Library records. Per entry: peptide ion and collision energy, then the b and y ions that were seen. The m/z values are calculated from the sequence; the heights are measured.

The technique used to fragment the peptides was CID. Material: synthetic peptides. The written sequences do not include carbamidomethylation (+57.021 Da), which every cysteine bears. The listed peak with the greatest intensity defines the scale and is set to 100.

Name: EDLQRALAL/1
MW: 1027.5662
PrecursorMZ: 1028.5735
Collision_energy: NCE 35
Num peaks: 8
543.361 1 y5
642.321 6 b5
671.420 5 y6
713.358 2 b6
784.504 100 y7
826.442 3 b7
897.479 12 b8
899.531 11 y8

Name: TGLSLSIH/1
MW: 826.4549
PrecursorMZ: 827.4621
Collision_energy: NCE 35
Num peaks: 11
269.161 40 y2
272.160 7 b3
356.193 100 y3
359.193 20 b4
469.277 60 y4
472.277 47 b5
556.309 87 y5
559.309 60 b6
669.393 53 y6
672.393 100 b7
726.414 13 y7

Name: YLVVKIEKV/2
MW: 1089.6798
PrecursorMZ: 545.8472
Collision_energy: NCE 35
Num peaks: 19
246.181 8 y2
277.155 73 b2
308.705 1 y5 2+
358.239 4 y6 2+
375.224 4 y3
376.223 27 b3
407.773 43 y7 2+
464.315 23 y8 2+
475.292 8 b4
487.308 28 b8 2+
488.308 13 y4
603.386 2 b5
616.403 31 y5
715.471 60 y6
716.471 26 b6
814.540 100 y7
845.513 20 b7
927.624 3 y8
973.608 5 b8

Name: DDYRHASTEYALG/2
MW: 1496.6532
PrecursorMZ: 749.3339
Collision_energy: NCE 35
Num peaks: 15
423.224 1 y4
538.226 10 b9 2+
550.226 1 b4
619.757 33 b10 2+
634.307 4 y11 2+
655.276 100 b11 2+
687.284 2 b5
691.820 2 y12 2+
711.818 43 b12 2+
758.322 3 b6
845.354 3 b7
946.401 1 b8
1075.444 5 b9
1238.507 2 b10
1309.544 2 b11

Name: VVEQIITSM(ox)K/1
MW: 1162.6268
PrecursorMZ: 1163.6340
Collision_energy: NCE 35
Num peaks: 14
328.187 2 b3
381.180 15 y3
456.245 20 b4
482.228 84 y4
569.329 64 b5
595.312 77 y5
682.413 100 b6
708.396 34 y6
783.461 55 b7
836.455 40 y7
870.493 49 b8
965.497 40 y8
1017.529 18 b9
1064.566 4 y9

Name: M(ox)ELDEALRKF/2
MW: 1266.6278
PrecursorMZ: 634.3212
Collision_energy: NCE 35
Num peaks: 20
277.085 16 b2
294.181 9 y2
382.227 2 y6 2+
390.169 14 b3
439.740 3 y7 2+
450.282 11 y3
487.734 12 b8 2+
496.282 17 y8 2+
505.196 18 b4
551.782 100 b9 2+
560.803 28 y9 2+
563.366 11 y4
705.276 2 b6
763.446 30 y6
818.360 4 b7
878.473 25 y7
974.461 13 b8
991.557 17 y8
1102.556 4 b9
1120.600 3 y9

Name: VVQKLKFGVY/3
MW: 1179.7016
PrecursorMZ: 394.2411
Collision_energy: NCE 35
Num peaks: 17
182.081 64 y1
199.144 40 b2
228.152 1 b4 2+
327.203 7 b3
348.742 1 b6 2+
363.713 7 y6 2+
427.760 4 y7 2+
450.787 8 b8 2+
455.298 2 b4
485.239 4 y4
491.790 94 y8 2+
500.321 76 b9 2+
541.324 100 y9 2+
568.382 5 b5
613.334 4 y5
726.419 2 y6
900.567 2 b8

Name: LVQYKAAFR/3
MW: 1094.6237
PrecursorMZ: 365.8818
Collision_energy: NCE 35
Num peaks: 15
213.160 20 b2
232.634 2 y4 2+
296.682 2 y5 2+
316.692 5 b5 2+
322.187 13 y2
341.218 4 b3
352.211 10 b6 2+
378.214 13 y6 2+
387.729 1 b7 2+
393.224 4 y3
442.243 100 y7 2+
464.262 9 y4
491.777 67 y8 2+
504.282 2 b4
592.357 1 y5

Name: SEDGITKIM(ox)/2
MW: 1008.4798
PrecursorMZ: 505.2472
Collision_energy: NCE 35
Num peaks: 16
166.053 14 y1
217.082 42 b2
279.137 32 y2
332.109 28 b3
389.130 13 b4
397.210 8 y7 2+
407.232 27 y3
422.724 17 b8 2+
461.731 5 y8 2+
508.280 1 y4
603.262 13 b6
621.364 16 y5
678.385 35 y6
731.357 8 b7
793.412 100 y7
844.441 20 b8

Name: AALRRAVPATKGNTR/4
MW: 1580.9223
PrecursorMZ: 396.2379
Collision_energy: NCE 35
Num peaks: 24
175.119 2 y1
206.637 1 b4 2+
276.167 6 y2
282.159 2 y8 3+
284.688 5 b5 2+
288.167 7 y5 2+
320.206 2 b6 2+
338.690 4 y6 2+
369.740 17 b7 2+
390.210 8 y3
390.895 1 y11 3+
412.267 2 b4
418.267 2 b8 2+
422.735 13 y8 2+
436.262 2 b13 3+
447.231 100 y4
453.785 32 b9 2+
469.944 2 b14 3+
472.270 1 y9 2+
504.309 54 b10 2+
507.788 3 y10 2+
568.368 19 b5
575.326 8 y5
676.374 2 y6